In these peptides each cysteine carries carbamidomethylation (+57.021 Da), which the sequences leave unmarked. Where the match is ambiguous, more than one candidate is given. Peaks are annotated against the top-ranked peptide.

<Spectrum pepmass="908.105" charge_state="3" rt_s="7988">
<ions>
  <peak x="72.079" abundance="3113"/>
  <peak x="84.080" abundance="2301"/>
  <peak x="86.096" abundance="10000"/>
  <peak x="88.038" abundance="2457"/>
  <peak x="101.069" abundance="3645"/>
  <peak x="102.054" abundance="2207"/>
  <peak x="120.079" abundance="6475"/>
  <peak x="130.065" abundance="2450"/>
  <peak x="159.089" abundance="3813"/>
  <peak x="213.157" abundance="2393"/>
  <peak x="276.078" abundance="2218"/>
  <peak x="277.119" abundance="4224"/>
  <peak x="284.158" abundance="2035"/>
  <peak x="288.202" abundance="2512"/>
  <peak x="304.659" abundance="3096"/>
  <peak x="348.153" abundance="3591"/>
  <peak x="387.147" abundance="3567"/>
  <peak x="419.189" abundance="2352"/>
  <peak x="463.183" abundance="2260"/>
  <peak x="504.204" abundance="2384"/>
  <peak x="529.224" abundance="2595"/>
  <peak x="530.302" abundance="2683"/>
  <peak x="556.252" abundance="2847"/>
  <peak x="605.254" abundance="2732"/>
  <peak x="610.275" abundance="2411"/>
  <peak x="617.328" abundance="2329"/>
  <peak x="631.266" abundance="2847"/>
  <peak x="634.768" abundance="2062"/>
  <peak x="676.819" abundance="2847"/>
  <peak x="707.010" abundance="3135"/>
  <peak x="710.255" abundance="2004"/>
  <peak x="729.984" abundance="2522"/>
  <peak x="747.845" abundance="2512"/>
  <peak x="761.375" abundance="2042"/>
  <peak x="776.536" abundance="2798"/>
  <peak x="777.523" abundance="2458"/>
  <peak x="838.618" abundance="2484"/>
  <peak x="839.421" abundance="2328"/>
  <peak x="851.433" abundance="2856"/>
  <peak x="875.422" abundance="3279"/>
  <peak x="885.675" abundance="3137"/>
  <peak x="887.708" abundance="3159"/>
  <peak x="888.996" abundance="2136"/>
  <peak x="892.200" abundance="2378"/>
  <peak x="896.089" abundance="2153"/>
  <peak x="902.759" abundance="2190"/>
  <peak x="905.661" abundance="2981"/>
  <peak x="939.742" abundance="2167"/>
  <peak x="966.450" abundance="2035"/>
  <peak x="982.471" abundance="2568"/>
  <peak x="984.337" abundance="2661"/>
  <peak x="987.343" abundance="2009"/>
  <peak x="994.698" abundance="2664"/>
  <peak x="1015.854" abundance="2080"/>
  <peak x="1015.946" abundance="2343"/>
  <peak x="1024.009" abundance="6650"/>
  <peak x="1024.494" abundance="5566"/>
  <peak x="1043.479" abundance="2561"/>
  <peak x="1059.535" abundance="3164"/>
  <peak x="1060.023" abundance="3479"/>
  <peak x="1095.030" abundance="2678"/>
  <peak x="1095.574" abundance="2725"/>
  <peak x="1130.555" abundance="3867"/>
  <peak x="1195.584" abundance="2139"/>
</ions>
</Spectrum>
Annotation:
imm V: 72.079
imm L/I: 86.096
imm Q: 101.069
imm E: 102.054
imm F: 120.079
imm W: 159.089
y2: 288.202
int. FEA: 348.153
int. FEAA: 419.189
b4: 463.183
y4: 530.302
b6: 605.254
y5: 617.328
y7: 851.433
y19++: 1024.009
y20++: 1059.535
y21++: 1095.030
y22++: 1130.555
What it could be:
1) GEFEAAAGAAGGWALLVYDSFSNQLR plus a sodium ion in place of a proton (+21.982 Da), site not determined (0.40)

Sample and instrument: Origin (species): Haloferax mediterranei ATCC 33500. Conditions of this sample: strain: R-4 (ATCC 33500); material: membrane fraction (detergent micelles); genotype: wild type; treatment: anaerobic with 50 mM nitrate (denitrifying); time: 6 days anaerobic incubation; medium: 20% salt water with 0.5% yeast extract; extract: Triton X-100 solubilised membrane proteins; method: reversed-phase peptide LC, positive ESI QTOF, Auto MS/MS. Peptides were generated by digestion with trypsin. The fragmentation method was CID.